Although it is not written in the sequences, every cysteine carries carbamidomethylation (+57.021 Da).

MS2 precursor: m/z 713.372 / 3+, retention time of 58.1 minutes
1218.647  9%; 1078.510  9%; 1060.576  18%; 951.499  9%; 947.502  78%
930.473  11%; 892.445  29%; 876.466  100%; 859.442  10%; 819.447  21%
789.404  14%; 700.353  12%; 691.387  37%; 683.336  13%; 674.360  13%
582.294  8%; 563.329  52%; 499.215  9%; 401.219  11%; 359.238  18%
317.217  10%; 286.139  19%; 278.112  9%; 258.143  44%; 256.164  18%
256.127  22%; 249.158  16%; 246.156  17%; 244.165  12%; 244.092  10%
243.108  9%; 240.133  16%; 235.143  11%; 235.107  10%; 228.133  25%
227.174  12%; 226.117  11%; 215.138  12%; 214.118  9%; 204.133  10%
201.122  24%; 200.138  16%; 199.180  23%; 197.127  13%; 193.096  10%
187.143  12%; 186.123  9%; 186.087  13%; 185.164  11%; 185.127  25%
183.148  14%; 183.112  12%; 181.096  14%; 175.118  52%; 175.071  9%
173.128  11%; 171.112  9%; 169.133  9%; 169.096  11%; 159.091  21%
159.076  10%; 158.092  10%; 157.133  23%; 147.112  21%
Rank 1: SSVQNLAGYGTLAGQQGFLAR
Assignment confidence: secure, 99%
Mods: none | Calculated monoisotopic mass: 2137.0916 Da | Share of listed intensity explained: 59% | Bond coverage: 12 of 20 | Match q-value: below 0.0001 | Protein: Mechanosensitive ion channel MscS domain-containing protein (PTTT1_LOCUS30426, A0A8J9S958) | Observed mass: 2137.094 Da | Order not fixed by the main ion series: V3-A7, G8-Y9, G10-T11, G17-F18
Fragment matches: 157.133: internal-LA-CO, 158.092: y1-NH3, 159.076: internal-GT, 175.071: b2, 175.118: y1, 185.127: internal-LA, 186.087: internal-GQ, 187.143: internal-TL-CO, 197.127: internal-TL-H2O, 200.138: internal-VQ-CO, 215.138: internal-TL, 228.133: internal-VQ, 243.108: internal-QN, 246.156: y2, 256.127: b3-H2O, 278.112: internal-GYG, 359.238: y3, 499.215: b5-NH3, 563.329: y5, 674.360: y6-NH3, 683.336: b7-NH3, 691.387: y6, 700.353: b7, 819.447: y7, 859.442: y8-NH3, 876.466: y8, 930.473: y9-NH3, 947.502: y9, 1060.576: y10, 1078.510: b11, 1218.647: y12

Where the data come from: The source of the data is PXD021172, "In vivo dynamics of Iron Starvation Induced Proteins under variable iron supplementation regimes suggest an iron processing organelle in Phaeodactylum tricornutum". The sample derives from Phaeodactylum tricornutum. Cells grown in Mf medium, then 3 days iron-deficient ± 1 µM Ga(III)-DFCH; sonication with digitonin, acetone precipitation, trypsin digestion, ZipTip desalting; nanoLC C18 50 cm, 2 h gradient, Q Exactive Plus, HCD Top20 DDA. Peptides were generated by digestion with trypsin. The spectra were recorded on Q Exactive Plus.